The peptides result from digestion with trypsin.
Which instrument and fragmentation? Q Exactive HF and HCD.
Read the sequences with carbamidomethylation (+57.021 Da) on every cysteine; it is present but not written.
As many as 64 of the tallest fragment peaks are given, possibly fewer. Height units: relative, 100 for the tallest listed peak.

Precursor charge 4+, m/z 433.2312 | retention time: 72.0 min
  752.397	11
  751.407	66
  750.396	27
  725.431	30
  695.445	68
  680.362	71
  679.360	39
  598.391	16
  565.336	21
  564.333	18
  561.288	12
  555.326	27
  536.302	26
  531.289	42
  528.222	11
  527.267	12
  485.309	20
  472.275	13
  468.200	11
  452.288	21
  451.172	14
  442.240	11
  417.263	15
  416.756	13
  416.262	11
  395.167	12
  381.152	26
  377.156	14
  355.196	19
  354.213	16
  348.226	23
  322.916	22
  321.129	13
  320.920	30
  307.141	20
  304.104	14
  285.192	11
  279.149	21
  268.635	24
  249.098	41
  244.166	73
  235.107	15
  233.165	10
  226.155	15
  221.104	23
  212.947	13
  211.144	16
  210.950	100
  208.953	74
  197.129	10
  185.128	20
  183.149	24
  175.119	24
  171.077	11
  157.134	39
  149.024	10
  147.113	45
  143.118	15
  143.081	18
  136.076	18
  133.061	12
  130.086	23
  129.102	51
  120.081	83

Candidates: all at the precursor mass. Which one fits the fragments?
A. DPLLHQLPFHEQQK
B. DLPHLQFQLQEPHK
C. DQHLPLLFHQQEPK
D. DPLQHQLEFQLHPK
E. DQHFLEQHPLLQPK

E, sequence DQHFLEQHPLLQPK. Looking at matched b and y ions, we get 2 for A, 2 for B, 4 for C, 2 for D and 9 for E.

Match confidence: very high, 99%
Peak identities:
imm. F 120.081
y2+ 244.166
y6+ 695.445
y1-H2O+ 129.102
y1+ 147.113
b3+ 381.152
y9-H2O++ 536.302
y6++ 348.226
y1-NH3+ 130.086
internal-PLLQ 452.288
y4+ 485.309
y3-NH3+ 355.196
y5+ 598.391
y3-H2O+ 354.213
y2-H2O+ 226.155
internal-EQH-H2O 377.156
y7++ 416.756
y8-NH3++ 472.275
internal-EQH 395.167
b4+ 528.222